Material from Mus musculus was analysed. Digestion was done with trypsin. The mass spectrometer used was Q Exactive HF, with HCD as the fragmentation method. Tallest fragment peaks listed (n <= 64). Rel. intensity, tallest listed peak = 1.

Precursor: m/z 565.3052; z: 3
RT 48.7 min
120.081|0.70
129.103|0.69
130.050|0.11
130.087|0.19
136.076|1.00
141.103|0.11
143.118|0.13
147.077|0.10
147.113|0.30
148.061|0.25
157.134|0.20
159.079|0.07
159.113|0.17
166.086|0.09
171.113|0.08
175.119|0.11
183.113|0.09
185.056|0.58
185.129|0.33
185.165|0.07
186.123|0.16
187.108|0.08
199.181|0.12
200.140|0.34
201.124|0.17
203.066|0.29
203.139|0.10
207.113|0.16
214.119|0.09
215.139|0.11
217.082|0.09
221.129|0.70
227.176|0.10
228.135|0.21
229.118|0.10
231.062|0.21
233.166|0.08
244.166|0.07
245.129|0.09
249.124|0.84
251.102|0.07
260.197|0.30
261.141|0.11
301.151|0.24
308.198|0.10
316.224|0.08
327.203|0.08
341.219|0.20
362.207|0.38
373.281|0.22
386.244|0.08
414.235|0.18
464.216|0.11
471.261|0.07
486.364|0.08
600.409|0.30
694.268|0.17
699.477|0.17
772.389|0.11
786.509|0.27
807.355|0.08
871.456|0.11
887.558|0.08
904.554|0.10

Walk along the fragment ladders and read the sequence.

Neutral mass 1692.894 Da (precursor m/z 565.3052, 3+).

We read the y series from the C-terminus, starting from water plus a proton (19.018):
y1 147.113: +128.095 = K
y2 260.197: +113.084 = L/I
y3 373.281: +113.084 = L/I
y4 486.364: +113.083 = L/I
y5 600.409: +114.045 = N
y6 699.477: +99.068 = V
y7 786.509: +87.032 = S
y8 887.558: +101.049 = T
Last y -> MH+ (whole peptide): 806.34 = an unresolved gap

For the b series, read from the N-terminus and start from a proton (1.007):
b2 231.062: +230.055 = maybe D + D
b? 694.268: +463.206 = an unresolved gap
b? 807.355: +113.087 = L/I

Result: (230.055 Da)(463.206 Da)LTSVNLLLK, incomplete where a mass is shown. Read L as L or I.

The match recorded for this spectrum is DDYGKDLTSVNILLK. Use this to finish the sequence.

DD weighs 230.054, for the gap of 230.055.
YGKD weighs 463.207, for the gap of 463.206.
Calculated mass 1692.893 Da; observed 1692.894 Da.

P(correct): 0.99
Peak assignments:
129.103: y1-H2O
130.087: y1-NH3
136.076: imm. Y
147.113: y1
203.066: a2
231.062: b2
260.197: y2
301.151: int GKD
327.203: int VNI
341.219: int NIL
373.281: y3
414.235: int GKDL
464.216: int DYGK
486.364: y4
600.409: y5
694.268: b6
699.477: y6
786.509: y7
807.355: b7
887.558: y8